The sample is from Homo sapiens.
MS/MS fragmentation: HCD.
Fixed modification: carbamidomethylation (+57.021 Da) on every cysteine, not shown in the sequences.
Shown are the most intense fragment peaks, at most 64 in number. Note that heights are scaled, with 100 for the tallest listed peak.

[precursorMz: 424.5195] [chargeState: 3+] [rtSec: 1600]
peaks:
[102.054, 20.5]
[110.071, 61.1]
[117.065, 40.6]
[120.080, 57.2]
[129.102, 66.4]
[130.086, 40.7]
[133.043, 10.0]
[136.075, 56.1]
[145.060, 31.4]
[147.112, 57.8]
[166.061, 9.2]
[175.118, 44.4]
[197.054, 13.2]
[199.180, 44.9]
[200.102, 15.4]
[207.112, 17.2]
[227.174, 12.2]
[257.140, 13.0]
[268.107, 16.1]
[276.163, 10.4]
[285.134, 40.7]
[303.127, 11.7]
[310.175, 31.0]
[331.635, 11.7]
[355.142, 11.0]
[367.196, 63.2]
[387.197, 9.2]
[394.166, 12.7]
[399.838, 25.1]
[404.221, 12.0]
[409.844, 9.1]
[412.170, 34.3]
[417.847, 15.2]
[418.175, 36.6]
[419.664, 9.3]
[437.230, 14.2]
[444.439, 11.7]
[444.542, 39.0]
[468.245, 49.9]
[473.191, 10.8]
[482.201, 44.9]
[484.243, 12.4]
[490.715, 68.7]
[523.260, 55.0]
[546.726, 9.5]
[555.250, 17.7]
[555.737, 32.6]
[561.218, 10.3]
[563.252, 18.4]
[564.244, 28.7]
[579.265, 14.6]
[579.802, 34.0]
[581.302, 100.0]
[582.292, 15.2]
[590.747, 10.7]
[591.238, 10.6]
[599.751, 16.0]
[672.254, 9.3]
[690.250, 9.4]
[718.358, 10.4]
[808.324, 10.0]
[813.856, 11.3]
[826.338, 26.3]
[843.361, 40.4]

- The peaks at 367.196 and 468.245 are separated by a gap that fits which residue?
  The interval measures 101.049 and matches threonine (T), residue mass 101.048.

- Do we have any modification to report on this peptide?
  No, there is none to report.

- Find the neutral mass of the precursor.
  Using (m/z − 1.00728) × 3, the mass is 1270.537 Da.

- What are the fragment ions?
  147.11: y1
310.18: y2
367.20: y3
468.25: y4
582.29: y5
843.36: y7
490.72: y8++
564.24: y9++
145.06: b2
129.10: y1-H2O
130.09: y1-NH3
826.34: y7-NH3
482.20: y8-NH3++
555.25: y9-H2O++
555.74: y9-NH3++
672.25: b6-H2O
117.07: a2
257.14: int FH-CO
285.13: int FH
110.07: immonium H
120.08: immonium F
133.04: immonium C(cam)
136.08: immonium Y

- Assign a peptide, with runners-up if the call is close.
  GSFHCTNTGYK
Certainty: 0.99

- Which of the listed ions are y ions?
  y1, y2, y3, y4, y5, y7, y8 and y9.

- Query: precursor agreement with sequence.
  That is an error of -2.7 ppm, since the calculated m/z is 424.5206.

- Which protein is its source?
  Glucosidase 2 subunit beta (PRKCSH, P14314), residues 73 to 83.

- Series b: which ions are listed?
  b2.